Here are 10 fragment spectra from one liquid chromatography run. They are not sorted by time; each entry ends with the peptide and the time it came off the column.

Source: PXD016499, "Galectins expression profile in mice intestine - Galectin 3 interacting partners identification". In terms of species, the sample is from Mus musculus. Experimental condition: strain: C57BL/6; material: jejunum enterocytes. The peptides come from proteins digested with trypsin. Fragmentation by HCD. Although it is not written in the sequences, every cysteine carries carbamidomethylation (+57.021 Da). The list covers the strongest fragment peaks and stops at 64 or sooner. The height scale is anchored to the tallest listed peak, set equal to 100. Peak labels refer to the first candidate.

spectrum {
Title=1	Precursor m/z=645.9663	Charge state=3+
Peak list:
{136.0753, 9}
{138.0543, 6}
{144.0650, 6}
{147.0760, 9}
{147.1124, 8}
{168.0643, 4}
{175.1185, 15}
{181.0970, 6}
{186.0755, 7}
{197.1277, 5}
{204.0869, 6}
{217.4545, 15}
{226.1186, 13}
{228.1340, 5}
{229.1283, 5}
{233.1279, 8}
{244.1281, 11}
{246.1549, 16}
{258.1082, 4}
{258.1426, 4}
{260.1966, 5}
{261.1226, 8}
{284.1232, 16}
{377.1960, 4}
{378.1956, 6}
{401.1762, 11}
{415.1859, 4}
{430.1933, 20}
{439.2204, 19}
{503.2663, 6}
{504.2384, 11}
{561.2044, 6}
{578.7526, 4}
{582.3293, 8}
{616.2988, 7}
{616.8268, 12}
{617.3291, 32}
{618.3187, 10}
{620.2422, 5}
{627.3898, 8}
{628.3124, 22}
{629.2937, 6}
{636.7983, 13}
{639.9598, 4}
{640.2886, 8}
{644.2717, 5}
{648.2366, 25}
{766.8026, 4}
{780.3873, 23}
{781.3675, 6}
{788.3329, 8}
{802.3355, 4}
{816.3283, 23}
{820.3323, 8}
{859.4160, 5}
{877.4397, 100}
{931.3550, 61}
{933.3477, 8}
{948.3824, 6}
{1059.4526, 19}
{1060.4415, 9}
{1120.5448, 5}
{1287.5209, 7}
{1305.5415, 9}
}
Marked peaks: 175.1185 = y1, 246.1549 = y2, 504.2384 = y4, 617.3291 = y5, 780.3873 = y6, 877.4397 = y7, 439.2204 = y7^2, 503.2663 = y8^2, 1120.5448 = y9, 401.1762 = b3, 561.2044 = b4, 648.2366 = b5, 816.3283 = b7, 931.3550 = b8, 1059.4526 = b9, 578.7526 = b10^2, 229.1283 = y2-NH3, 859.4160 = y7-H2O, 620.2422 = a5, 788.3329 = a7, 639.9598 = p-H2O^3, 640.2886 = p-NH3^3, 233.1279 = int PY-CO, 244.1281 = int DK, 261.1226 = int PY, 284.1232 = int PAD, 136.0753 = Imm-Y
Candidate: REDCSPADKPYIEEAR
Est. probability: 99%
RT (min): 30.4

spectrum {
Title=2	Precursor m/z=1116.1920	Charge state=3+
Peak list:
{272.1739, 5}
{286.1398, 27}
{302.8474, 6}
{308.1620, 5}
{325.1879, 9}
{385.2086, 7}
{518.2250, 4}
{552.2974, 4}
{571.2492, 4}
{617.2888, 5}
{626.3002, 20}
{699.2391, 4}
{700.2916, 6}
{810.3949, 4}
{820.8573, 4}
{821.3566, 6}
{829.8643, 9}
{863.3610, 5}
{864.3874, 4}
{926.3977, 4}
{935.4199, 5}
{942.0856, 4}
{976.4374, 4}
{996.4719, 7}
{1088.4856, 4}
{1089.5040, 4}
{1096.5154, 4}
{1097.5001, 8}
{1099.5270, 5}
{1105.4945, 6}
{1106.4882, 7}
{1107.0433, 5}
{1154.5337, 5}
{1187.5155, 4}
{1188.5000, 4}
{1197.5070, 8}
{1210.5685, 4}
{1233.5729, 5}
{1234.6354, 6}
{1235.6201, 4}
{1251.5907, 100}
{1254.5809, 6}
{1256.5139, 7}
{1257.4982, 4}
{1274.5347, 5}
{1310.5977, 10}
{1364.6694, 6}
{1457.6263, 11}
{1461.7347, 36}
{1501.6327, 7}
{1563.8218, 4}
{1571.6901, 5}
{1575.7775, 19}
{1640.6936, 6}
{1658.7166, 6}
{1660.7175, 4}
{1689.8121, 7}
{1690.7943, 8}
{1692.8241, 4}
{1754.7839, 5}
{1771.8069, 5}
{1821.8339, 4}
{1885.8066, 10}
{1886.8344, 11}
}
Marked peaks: 552.2974 = y4, 810.3949 = y6, 996.4719 = y7, 1097.5001 = y8, 1154.5337 = y9, 1251.5907 = y10, 626.3002 = y10^2, 1364.6694 = y11, 1461.7347 = y12, 1575.7775 = y13, 286.1398 = b3, 385.2086 = b4, 935.4199 = b8, 1197.5070 = b10, 1310.5977 = b11, 1457.6263 = b12, 1571.6901 = b13, 1658.7166 = b14, 829.8643 = b14^2, 1771.8069 = b15, 1885.8066 = b16, 1233.5729 = y10-H2O, 617.2888 = b6-H2O, 1640.6936 = b14-H2O, 820.8573 = b14-H2O^2, 821.3566 = b14-NH3^2, 1754.7839 = b15-NH3, 1821.8339 = b16-CH4SO, 1088.4856 = b19-NH3^2, 325.1879 = int INP, 571.2492 = int PGTWE, 700.2916 = int PGTWEE
Candidate: DVAVSYYHFDLM[Oxidation]NSINPLPGTWEEYLEK
Est. probability: 99%
RT (min): 101.2

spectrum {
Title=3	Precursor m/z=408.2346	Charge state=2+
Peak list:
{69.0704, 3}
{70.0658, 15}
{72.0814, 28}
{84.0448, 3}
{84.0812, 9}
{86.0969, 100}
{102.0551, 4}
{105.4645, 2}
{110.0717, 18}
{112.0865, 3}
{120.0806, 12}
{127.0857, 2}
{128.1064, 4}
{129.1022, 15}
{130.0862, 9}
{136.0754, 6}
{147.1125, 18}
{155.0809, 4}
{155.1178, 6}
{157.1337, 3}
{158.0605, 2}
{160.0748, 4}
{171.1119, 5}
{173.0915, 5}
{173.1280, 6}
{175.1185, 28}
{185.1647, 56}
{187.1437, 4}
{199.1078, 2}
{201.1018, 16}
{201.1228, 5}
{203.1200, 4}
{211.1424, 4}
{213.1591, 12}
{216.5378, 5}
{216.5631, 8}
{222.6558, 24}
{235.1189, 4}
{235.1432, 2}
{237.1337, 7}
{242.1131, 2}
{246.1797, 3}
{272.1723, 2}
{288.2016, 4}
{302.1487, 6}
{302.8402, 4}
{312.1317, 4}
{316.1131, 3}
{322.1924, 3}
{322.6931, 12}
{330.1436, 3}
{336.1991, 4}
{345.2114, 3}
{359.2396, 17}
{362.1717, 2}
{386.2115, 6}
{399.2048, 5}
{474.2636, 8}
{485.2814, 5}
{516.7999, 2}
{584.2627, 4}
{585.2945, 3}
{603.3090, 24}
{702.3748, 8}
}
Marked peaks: 175.1185 = y1, 288.2016 = y2, 359.2396 = y3, 474.2636 = y4, 603.3090 = y5, 702.3748 = y6, 213.1591 = b2, 585.2945 = y5-H2O, 185.1647 = a2, 316.1131 = int EDA, 72.0814 = Imm-V, 84.0448 = Imm-E-H2O, 86.0969 = Imm-L/I, 102.0551 = Imm-E, 112.0865 = Imm-R-NH3
Candidate: IVEDAIR
Est. probability: 99%
RT (min): 32.6

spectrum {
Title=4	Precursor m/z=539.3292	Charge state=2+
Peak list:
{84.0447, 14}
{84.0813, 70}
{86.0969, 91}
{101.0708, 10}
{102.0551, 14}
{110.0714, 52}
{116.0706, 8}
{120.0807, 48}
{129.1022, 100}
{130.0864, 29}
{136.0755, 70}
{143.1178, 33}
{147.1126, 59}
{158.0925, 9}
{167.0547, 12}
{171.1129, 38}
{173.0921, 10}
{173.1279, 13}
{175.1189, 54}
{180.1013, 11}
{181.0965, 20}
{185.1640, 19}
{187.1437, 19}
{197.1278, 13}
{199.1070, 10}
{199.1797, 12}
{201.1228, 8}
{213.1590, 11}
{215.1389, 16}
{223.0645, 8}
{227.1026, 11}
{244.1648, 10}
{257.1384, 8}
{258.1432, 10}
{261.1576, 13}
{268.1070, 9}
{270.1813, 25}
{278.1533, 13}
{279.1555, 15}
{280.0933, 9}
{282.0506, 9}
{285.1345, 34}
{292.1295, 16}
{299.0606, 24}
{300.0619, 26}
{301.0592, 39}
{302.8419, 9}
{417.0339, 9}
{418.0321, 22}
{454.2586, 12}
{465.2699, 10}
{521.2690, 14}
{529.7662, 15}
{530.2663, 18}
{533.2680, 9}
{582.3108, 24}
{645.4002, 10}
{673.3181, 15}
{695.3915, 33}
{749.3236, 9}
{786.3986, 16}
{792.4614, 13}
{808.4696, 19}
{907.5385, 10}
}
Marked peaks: 175.1189 = y1, 454.2586 = y4, 582.3108 = y5, 695.3915 = y6, 808.4696 = y7, 907.5385 = y8, 171.1129 = b2, 270.1813 = b3, 158.0925 = y1-NH3, 143.1178 = a2, 84.0447 = Imm-Q-NH3, 86.0969 = Imm-L/I, 101.0708 = Imm-Q, 110.0714 = Imm-H
Candidate: AVVIIQAHAR
Est. probability: 99%
RT (min): 31.9

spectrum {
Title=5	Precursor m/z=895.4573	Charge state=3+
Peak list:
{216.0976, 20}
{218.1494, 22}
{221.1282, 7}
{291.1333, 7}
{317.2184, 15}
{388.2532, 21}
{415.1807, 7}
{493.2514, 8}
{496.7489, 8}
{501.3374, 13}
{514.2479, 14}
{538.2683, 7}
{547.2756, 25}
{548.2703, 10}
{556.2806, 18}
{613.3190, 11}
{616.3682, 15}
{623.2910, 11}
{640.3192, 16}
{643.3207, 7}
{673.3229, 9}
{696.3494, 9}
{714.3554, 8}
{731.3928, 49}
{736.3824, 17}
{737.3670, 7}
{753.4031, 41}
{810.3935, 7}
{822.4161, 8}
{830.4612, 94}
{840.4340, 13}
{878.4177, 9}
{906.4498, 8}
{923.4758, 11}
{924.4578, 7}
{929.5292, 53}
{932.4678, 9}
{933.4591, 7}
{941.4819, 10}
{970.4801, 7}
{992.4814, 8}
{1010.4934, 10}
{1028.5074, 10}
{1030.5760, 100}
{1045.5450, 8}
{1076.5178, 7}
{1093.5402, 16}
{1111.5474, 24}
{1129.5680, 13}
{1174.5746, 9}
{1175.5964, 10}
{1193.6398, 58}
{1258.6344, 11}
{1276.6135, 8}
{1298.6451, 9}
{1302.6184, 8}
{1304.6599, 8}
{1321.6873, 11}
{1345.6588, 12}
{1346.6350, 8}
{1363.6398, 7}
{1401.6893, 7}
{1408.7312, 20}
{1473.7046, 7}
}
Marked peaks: 218.1494 = y2, 317.2184 = y3, 388.2532 = y4, 501.3374 = y5, 616.3682 = y6, 731.3928 = y7, 830.4612 = y8, 929.5292 = y9, 1030.5760 = y10, 1193.6398 = y11, 1321.6873 = y12, 1408.7312 = y13, 493.2514 = b4, 640.3192 = b5, 753.4031 = b6, 840.4340 = b7, 941.4819 = b8, 1028.5074 = b9, 1129.5680 = b10, 878.4177 = b15^2, 1304.6599 = y12-NH3, 696.3494 = y13-NH3^2, 623.2910 = b5-NH3, 736.3824 = b6-NH3, 923.4758 = b8-H2O, 924.4578 = b8-NH3, 1111.5474 = b10-H2O, 556.2806 = b10-H2O^2, 1345.6588 = b12-H2O, 1346.6350 = b12-NH3, 673.3229 = b12-H2O^2, 1473.7046 = b13-H2O, 216.0976 = int SQ, 415.1807 = int DDIA
Candidate: QIHNFISTSTFSQYTVVDDIAVAK
Est. probability: 99%
RT (min): 80.0

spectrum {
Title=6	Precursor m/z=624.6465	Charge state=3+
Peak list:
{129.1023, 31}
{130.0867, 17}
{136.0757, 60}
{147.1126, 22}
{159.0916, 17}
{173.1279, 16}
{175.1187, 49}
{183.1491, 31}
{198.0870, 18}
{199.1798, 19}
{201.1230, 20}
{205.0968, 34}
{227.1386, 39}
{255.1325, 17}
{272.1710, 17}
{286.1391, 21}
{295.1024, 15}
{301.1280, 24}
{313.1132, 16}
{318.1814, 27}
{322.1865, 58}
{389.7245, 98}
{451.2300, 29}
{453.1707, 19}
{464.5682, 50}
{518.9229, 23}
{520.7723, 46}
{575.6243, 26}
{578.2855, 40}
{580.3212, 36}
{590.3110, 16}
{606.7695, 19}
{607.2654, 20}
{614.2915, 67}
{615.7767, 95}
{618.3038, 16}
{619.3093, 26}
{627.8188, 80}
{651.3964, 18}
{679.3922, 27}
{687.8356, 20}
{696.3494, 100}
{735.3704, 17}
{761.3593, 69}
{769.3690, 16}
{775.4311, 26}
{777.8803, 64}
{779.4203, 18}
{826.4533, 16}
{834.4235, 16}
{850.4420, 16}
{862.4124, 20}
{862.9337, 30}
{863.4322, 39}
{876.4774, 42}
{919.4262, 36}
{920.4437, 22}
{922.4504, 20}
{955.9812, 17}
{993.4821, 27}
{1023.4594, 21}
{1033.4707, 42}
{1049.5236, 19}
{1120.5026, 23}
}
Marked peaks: 175.1187 = y1, 272.1710 = y2, 389.7245 = y6^2, 520.7723 = y8^2, 578.2855 = y9^2, 627.8188 = y10^2, 696.3494 = y11^2, 777.8803 = y12^2, 518.9229 = y12^3, 834.4235 = y13^2, 862.9337 = y14^2, 575.6243 = y14^3, 205.0968 = b2, 318.1814 = b3, 618.3038 = b5, 619.3093 = y10-NH3^2, 687.8356 = y11-NH3^2, 769.3690 = y12-NH3^2, 590.3110 = a5, 136.0757 = Imm-Y, 863.4322 = y14^2 isotope
Candidate: FGLYHVDFDHVNRPR
Est. probability: 99%
RT (min): 50.5

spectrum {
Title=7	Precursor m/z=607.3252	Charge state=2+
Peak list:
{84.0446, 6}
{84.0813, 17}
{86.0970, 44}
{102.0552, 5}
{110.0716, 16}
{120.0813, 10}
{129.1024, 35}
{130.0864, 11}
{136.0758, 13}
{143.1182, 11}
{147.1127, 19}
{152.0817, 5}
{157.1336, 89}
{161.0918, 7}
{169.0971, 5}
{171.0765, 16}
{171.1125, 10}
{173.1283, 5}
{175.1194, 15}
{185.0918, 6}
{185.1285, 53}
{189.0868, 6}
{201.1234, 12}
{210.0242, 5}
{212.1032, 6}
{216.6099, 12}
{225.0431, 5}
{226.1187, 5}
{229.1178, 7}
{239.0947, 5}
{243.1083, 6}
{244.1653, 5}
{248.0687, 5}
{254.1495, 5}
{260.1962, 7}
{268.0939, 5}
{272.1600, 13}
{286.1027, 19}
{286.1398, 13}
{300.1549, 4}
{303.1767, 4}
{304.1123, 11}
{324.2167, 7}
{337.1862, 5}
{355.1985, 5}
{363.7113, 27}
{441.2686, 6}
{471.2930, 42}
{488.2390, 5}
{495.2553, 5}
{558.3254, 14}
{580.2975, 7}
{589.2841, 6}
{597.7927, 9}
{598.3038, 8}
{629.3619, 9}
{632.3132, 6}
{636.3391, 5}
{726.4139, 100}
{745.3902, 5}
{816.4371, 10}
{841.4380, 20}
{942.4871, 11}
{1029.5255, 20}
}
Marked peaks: 147.1127 = y1, 260.1962 = y2, 471.2930 = y4, 558.3254 = y5, 629.3619 = y6, 726.4139 = y7, 363.7113 = y7^2, 841.4380 = y8, 942.4871 = y9, 1029.5255 = y10, 185.1285 = b2, 272.1600 = b3, 488.2390 = b5, 129.1024 = y1-H2O, 130.0864 = y1-NH3, 254.1495 = b3-H2O, 355.1985 = b4-H2O, 157.1336 = a2, 244.1653 = a3, 161.0918 = int ST-CO, 169.0971 = int PA, 171.0765 = int ST-H2O, 173.1283 = int LS-CO, 185.0918 = int SP, 189.0868 = int ST, 201.1234 = int LS, 212.1032 = int PN, 286.1027 = int STD-H2O, 304.1123 = int STD, 84.0813 = Imm-K-NH3, 86.0970 = Imm-L/I
Candidate: ALSTDPASPNLK
Est. probability: 99%
Looks chimeric with: VADIALHYANK (2+, m/z 607.83): 171.1125 = b2, 286.1398 = b3, 495.2553 = y4, 632.3132 = y5, 816.4371 = y7
RT (min): 39.8

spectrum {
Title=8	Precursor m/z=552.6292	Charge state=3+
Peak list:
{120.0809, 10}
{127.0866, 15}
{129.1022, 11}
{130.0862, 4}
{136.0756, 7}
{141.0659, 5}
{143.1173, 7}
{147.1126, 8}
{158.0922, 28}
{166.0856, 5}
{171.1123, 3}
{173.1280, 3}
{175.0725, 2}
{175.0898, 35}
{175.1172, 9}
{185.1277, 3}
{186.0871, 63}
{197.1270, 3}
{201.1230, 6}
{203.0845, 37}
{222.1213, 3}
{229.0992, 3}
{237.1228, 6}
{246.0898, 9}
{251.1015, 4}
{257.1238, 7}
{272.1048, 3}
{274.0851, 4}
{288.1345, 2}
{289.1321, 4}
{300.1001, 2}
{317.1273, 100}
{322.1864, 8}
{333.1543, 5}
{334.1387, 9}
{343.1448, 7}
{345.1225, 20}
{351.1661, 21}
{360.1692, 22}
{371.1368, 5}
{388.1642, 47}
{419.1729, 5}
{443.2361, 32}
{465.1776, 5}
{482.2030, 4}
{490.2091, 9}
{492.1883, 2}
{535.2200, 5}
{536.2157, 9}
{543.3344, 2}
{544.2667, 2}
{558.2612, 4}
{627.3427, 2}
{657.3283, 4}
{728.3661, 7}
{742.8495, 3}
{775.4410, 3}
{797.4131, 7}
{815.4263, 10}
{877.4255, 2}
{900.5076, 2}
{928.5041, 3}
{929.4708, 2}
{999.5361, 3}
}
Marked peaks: 175.1172 = y1, 443.2361 = y4, 222.1213 = y4^2, 558.2612 = y5, 657.3283 = y6, 728.3661 = y7, 627.3427 = b5, 815.4263 = b7, 928.5041 = b8, 999.5361 = b9, 158.0922 = y1-NH3, 120.0809 = b2-NH3^2, 797.4131 = b7-H2O, 900.5076 = a8
Candidate: VRELESTIAVDPGNR
Est. probability: 99%
RT (min): 44.5

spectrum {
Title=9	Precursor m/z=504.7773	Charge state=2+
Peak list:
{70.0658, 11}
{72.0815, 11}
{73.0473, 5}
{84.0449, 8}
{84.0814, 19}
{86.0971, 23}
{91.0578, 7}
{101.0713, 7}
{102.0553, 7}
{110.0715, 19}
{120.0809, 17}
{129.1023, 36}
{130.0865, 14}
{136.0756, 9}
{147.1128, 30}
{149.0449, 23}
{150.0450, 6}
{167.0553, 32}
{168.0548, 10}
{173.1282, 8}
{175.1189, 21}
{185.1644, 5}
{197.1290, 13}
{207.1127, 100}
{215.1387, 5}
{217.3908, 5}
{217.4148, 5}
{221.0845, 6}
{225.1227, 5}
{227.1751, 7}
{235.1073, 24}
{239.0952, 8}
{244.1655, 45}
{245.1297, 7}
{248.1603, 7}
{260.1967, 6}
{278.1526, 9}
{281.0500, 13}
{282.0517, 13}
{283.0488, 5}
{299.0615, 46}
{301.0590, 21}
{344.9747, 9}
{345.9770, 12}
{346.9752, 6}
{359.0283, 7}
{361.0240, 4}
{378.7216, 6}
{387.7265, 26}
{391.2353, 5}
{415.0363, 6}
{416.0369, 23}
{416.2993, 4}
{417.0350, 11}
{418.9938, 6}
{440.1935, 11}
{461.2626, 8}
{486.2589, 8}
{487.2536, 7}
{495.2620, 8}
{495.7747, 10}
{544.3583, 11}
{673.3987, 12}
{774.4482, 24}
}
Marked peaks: 147.1128 = y1, 416.2993 = y3, 544.3583 = y4, 673.3987 = y5, 774.4482 = y6, 387.7265 = y6^2, 461.2626 = y7^2, 235.1073 = b2, 129.1023 = y1-H2O, 130.0865 = y1-NH3, 378.7216 = y6-H2O^2, 207.1127 = a2, 495.7747 = p-H2O^2, 84.0449 = Imm-E-H2O, 84.0814 = Imm-K-NH3, 86.0971 = Imm-L/I, 101.0713 = Imm-Q, 102.0553 = Imm-E, 120.0809 = Imm-F
Candidate: SFTEQLRK
Est. probability: 99%
RT (min): 26.4

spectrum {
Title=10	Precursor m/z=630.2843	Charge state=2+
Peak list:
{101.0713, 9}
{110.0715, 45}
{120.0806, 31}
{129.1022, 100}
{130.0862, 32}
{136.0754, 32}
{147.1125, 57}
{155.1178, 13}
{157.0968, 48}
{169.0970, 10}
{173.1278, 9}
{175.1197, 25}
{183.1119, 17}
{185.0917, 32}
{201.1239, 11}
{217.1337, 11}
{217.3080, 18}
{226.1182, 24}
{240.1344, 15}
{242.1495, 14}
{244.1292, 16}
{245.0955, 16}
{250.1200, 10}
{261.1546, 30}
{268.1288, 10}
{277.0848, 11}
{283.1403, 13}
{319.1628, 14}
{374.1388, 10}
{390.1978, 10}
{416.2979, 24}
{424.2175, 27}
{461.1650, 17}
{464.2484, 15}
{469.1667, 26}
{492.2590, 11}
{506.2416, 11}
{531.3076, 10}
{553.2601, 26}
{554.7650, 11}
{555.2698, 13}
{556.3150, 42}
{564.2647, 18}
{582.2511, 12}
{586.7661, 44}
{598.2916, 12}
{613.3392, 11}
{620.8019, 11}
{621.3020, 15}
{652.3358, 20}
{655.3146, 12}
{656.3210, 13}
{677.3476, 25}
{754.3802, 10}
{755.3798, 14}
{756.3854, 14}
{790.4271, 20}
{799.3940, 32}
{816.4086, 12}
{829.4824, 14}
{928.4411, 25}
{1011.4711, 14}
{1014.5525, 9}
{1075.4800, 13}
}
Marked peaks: 147.1125 = y1, 261.1546 = y2, 424.2175 = y3, 553.2601 = y4, 652.3358 = y5, 799.3940 = y6, 928.4411 = y7, 1075.4800 = y8, 586.7661 = y9^2, 185.0917 = b2, 461.1650 = b4, 129.1022 = y1-H2O, 130.0862 = y1-NH3, 244.1292 = y2-NH3, 1011.4711 = y8-CH4SO, 554.7650 = y9-CH4SO^2, 268.1288 = b3-CH4SO, 157.0968 = a2, 374.1388 = int PM[Oxidation]E, 120.0806 = Imm-F, 136.0754 = Imm-Y, 555.2698 = y9-CH4SO^2 isotope
Candidate: SPM[Oxidation]EFVEYNK
Est. probability: 99%
RT (min): 41.8